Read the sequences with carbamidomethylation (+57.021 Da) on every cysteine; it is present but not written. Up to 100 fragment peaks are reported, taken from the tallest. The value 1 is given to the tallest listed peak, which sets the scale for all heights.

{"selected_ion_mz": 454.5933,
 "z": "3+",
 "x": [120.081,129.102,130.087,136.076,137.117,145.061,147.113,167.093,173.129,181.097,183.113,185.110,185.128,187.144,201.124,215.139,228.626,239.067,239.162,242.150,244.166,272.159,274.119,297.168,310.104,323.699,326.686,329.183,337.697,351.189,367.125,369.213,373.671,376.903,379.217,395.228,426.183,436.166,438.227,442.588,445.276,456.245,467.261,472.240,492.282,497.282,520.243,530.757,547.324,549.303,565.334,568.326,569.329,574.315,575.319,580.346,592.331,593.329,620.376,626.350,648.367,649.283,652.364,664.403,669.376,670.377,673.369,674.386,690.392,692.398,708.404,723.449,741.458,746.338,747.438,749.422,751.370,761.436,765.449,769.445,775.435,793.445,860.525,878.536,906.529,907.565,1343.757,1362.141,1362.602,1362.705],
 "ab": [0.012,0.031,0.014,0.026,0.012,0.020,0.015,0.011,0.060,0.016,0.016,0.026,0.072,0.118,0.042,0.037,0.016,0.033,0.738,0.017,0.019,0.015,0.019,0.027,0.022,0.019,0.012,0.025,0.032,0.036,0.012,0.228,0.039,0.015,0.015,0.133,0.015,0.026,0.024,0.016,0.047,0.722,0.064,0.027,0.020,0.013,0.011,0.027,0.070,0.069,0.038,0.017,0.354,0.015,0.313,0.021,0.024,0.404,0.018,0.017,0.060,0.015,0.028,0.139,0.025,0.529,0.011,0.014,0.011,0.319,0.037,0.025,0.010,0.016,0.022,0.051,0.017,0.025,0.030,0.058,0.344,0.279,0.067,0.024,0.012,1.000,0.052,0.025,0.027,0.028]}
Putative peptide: R(+10)VEPTVTISPSR(+10)
How sure: 99%
Molecular formula: C45[13C]12H100N10[15N]8O19; Theoretical neutral mass: 1360.7578 Da; Precursor mass error: +0.2 ppm; Intensity explained: 58%; Bonds covered: 9 of 11; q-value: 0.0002; Protein match: HLA class II histocompatibility antigen, DQ beta 1 chain (HLA-DQB1, P01920); Location: 126-137; Taxon: Homo sapiens
Marked peaks:
456.245 y4
670.377 y6
593.329 b5
569.329 y5
775.435 b7-H2O
692.398 b6
575.319 b5-H2O
793.445 b7
369.213 y3
664.403 a6
395.228 b3
187.144 TI-CO internal
185.128 y1
173.129 TV-CO internal
769.445 y7
201.124 TV internal
565.334 a5
215.139 TI internal
337.697 b6-H2O++
765.449 a7
652.364 y6-H2O
297.168 b5++
185.110 y3++
878.536 a8
492.282 b4
228.626 y4++
183.113 TV-H2O internal
272.159 y2
674.386 b6-H2O
497.282 b9++
906.529 b8
326.686 y6-H2O++

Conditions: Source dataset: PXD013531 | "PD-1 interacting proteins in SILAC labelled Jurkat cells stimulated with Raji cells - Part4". Organism: Homo sapiens. The study identifies proteins that interact with PD-1 in Jurkat T cells expressing Twin-Strep-tagged PD-1 after contact with SILAC heavy-labelled Raji B cells, expressing or lacking PD-L1, that present the superantigen SEE. Cells were analysed before stimulation and after 2 min of stimulation, in three independent replicates. Experimental condition: strain: Jurkat T cells with heavy-labelled Raji B cells; material: PD-1-OST affinity-purified complexes from cell lysate; extract: Strep-Tactin affinity purification. The protease used was trypsin. Analysis was carried out on Orbitrap Fusion Lumos. Processing: isotope clusters collapsed and converted to charge 1; other peaks left as measured.